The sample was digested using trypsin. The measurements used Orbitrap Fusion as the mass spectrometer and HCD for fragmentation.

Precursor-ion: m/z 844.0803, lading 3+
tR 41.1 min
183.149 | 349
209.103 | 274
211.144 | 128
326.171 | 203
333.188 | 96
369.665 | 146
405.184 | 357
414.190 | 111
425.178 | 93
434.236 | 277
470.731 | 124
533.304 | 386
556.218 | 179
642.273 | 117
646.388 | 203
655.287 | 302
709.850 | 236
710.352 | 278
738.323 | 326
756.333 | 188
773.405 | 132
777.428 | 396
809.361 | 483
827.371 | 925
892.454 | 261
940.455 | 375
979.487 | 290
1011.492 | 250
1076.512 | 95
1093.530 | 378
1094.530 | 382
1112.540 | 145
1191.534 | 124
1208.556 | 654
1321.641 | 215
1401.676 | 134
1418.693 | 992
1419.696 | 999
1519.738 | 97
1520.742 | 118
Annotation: 333.19 [y3 +ASR]; 434.24 [y4 +T]; 533.30 [y5 +V]; 646.39 [y6 +I]; 777.43 [y7 +M]; 892.45 [y8 +D]; 979.49 [y9 +S]; 1093.53 [y10 +N]; 1208.56 [y11 +D]; 1321.64 [y12 +I]; 1418.69 [y13 +P]; 709.85 [y13 2+]; 1519.74 [y14 +T]; 209.10 [b2 +AH]; 425.18 [b4 +TD]; 556.22 [b5 +M]; 655.29 [b6 +V]; 756.33 [b7 +T]; 827.37 [b8 +A]; 414.19 [b8 2+]; 940.46 [b9 +I]; 470.73 [b9 2+]; 1011.49 [b10 +A]; 1112.54 [b11 +T]; 1076.51 [y10-NH3]; 1191.53 [y11-NH3]; 1401.68 [y13-NH3]; 738.32 [b7-H2O]; 369.67 [b7-H2O 2+]; 809.36 [b8-H2O]; 405.18 [b8-H2O 2+]; 1094.53 [b11-H2O]; 1419.70 [b14-H2O]; 710.35 [b14-H2O 2+]; 183.15 [int PI-CO]; 211.14 [int PI]; 326.17 [int PID]; 642.27 [int PIDNSD]; 1520.74 [y14 iso1]
Best candidate: AHTDMVTAIATPIDNSDMIVTASR, 0.99
Modifications: none | Bonds covered: 19 of 23